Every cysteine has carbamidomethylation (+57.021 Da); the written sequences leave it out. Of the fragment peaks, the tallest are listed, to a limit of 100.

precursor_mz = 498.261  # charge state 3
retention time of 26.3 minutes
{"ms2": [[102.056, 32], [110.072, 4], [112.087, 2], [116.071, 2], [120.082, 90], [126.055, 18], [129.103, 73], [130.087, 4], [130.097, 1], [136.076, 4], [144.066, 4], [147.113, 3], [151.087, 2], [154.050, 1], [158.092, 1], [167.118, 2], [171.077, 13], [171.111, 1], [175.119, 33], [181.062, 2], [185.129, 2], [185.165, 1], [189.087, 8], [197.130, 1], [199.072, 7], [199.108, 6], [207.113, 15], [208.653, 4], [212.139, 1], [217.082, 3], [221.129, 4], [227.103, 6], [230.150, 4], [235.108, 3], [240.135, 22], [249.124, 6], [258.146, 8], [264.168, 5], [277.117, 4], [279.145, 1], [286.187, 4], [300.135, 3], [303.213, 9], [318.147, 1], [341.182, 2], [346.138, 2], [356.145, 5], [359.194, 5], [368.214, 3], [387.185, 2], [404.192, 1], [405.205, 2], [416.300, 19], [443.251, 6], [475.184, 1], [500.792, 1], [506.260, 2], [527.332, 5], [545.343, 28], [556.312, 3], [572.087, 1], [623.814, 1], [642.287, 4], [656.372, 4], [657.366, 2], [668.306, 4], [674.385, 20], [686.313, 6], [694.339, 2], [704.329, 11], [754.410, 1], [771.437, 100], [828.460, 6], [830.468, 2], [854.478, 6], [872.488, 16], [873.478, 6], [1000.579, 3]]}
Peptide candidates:
- ESFEKTPEELKR - 99%
Mods: none
Theoretical neutral mass: 1491.7569 Da
Cleavages seen: 9 of 11
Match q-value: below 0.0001
From protein: Transketolase (tkt, A0A0B7GWP7)
Location: 586-597
Observed mass: 1491.761 Da
Annotation:
| m/z | ion |
|---|---|
| 102.056 | a1 |
| 112.087 | imm(R-NH3) |
| 120.082 | imm(F) |
| 158.092 | y1-NH3 |
| 171.111 | int(TP-CO) |
| 175.119 | y1 |
| 189.087 | a2 |
| 199.072 | b2-H2O |
| 199.108 | int(TP) |
| 207.113 | int(SF-CO) |
| 208.653 | y3++ |
| 212.139 | int(KT-H2O) |
| 217.082 | b2 |
| 227.103 | int(PE) |
| 230.150 | int(KT) |
| 235.108 | int(SF) |
| 240.135 | int(EK-H2O) |
| 249.124 | int(FE-CO) |
| 258.146 | int(EK) |
| 264.168 | y4-H2O++ |
| 277.117 | int(FE) |
| 286.187 | y2-NH3 |
| 303.213 | y2 |
| 341.182 | int(EKT-H2O) |
| 346.138 | b3-H2O |
| 356.145 | int(PEE) |
| 359.194 | int(EKT) |
| 416.300 | y3 |
| 475.184 | b4-H2O |
| 500.792 | y8++ |
| 506.260 | int(FEKT) |
| 527.332 | y4-H2O |
| 545.343 | y4 |
| 556.312 | y9-H2O++ |
| 656.372 | y5-H2O |
| 674.385 | y5 |
| 704.329 | b6-H2O |
| 754.410 | y6-NH3 |
| 771.437 | y6 |
| 854.478 | y7-H2O |
| 872.488 | y7 |
| 1000.579 | y8 |

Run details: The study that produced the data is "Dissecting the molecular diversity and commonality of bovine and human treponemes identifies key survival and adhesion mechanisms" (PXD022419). The sample: material: cell pellet. Enzyme used for proteolysis: trypsin. Instrument = Q Exactive.